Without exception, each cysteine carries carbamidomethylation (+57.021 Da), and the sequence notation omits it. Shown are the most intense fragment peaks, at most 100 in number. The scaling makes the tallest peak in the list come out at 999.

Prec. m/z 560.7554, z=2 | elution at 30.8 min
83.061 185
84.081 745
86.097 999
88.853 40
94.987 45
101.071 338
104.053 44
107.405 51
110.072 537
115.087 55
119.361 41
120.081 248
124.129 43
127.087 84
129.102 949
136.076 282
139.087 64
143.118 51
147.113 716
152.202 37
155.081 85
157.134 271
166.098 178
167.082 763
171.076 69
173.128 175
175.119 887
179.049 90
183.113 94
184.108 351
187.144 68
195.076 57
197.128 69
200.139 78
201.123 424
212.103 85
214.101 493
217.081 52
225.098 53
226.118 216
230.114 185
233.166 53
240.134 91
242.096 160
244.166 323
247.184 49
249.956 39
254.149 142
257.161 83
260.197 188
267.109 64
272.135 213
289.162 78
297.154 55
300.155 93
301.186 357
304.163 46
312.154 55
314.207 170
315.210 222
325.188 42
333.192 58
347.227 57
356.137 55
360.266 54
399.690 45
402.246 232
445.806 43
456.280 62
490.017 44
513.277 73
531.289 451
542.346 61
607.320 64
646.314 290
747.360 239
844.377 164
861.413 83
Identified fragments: immonium L/I 86.097, a1 101.071, immonium M 104.053, y1 175.119, b2-H2O 242.096, y2-NH3 272.135, y2 289.162, b3-H2O 356.137, y3 402.246, y4-H2O 513.277, y4 531.289, y5 646.314, y6 747.360, y7-NH3 844.377, y7 861.413
Sequences that fit:
  QMNTDELNR	99%
Chemical formula: C43H73N15O18S | Calculated mass: 1119.4979 Da | Matched intensity: 29% | Backbone bonds with an ion: 7 of 8 | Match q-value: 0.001 | Organism: Saccharomyces cerevisiae | Observed mass: 1119.496 Da | Order not shown by the fragments: Q1-M2

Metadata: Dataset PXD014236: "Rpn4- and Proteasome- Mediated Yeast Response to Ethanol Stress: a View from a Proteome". In terms of species, the sample is from Saccharomyces cerevisiae. Enzyme: trypsin. Spectra from Q Exactive HF.